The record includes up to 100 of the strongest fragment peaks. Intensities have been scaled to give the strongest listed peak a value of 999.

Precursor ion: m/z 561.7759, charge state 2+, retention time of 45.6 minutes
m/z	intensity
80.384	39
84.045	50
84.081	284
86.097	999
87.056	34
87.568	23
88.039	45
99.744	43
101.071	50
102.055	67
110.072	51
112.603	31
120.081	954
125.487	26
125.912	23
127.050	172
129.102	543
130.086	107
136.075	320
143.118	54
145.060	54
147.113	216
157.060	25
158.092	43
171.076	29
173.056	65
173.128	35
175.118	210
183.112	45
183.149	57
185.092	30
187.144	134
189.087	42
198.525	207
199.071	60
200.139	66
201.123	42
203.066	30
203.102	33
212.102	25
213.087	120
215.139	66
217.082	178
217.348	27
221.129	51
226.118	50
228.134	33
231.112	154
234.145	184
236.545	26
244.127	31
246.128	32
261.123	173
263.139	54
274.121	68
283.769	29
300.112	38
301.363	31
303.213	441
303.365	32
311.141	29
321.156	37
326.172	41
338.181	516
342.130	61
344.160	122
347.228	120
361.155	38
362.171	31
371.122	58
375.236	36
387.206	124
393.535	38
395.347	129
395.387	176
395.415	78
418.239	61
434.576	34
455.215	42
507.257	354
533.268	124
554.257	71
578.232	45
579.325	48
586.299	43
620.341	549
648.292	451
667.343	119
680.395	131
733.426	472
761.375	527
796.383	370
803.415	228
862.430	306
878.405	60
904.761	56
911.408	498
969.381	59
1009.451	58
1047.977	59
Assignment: (+42.01)-AFTLDDDKR (confidence 99%)
Calculated monoisotopic mass: 1121.5353 Da; Error: +1.7 ppm
Peak identities: 84.081 is imm(K-NH3) | 86.097 is imm(L/I) | 88.039 is imm(D) | 120.081 is imm(F) | 158.092 is y1-NH3 | 175.118 is y1 | 261.123 is b2 | 303.213 is y2 | 344.160 is b3-H2O | 362.171 is b3 | 418.239 is y3 | 533.268 is y4 | 648.292 is y5 | 761.375 is y6 | 862.430 is y7

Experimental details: The sample originates from Schistosoma mansoni. Digestion was done with trypsin. Instrument | Q Exactive HF.